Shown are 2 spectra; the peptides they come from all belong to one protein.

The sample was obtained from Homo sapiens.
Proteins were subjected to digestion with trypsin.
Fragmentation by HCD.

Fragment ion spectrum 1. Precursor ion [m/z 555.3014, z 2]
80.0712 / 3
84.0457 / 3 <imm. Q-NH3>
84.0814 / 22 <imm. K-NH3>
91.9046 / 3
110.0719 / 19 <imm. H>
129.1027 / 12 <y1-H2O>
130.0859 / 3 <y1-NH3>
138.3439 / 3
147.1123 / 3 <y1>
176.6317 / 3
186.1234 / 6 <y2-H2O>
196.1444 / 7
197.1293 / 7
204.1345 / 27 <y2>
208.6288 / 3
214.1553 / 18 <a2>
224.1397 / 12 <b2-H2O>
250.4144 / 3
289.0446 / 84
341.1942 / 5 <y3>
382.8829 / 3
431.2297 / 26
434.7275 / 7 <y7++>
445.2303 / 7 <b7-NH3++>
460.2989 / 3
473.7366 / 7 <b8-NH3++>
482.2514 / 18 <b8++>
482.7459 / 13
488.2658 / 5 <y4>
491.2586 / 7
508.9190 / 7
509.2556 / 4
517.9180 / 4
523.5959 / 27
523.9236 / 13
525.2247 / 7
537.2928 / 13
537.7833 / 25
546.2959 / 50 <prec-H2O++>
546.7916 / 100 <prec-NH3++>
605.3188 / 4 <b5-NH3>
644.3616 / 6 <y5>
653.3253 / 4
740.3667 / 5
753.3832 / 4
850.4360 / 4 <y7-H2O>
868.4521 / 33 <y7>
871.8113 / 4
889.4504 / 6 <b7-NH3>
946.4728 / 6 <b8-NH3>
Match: QLSHRFHGK
Estimated confidence: 99%

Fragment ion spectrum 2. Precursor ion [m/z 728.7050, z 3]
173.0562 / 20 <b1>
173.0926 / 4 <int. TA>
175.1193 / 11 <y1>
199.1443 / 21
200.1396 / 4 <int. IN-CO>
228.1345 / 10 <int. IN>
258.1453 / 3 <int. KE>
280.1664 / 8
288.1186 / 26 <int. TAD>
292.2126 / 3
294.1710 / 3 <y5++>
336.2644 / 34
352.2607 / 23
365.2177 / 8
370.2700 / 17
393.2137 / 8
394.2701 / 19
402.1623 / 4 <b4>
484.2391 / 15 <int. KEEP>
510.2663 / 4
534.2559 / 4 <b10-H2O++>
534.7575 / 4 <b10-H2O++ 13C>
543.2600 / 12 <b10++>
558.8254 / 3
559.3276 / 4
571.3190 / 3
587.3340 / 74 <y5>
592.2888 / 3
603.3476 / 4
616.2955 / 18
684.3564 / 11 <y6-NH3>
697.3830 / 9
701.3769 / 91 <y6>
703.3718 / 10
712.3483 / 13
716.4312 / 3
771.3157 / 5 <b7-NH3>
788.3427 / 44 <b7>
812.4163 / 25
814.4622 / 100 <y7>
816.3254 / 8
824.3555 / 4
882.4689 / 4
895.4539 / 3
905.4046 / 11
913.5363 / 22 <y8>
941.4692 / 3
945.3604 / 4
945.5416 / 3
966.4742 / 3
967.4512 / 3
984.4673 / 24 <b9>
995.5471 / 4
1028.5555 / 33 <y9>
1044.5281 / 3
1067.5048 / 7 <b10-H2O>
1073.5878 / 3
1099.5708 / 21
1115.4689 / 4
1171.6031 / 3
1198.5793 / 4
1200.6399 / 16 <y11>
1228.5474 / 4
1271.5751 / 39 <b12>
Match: (+43.01)-EAGTKEEPVTADVINPMALR
Estimated confidence: 99%

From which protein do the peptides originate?
U4/U6.U5 tri-snRNP-associated protein 1 (SART1, O43290).

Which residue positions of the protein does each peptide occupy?
EAGTKEEPVTADVINPMALR (143-162), QLSHRFHGK (728-736).

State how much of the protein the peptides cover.
4%, that is 29 of 800 residues.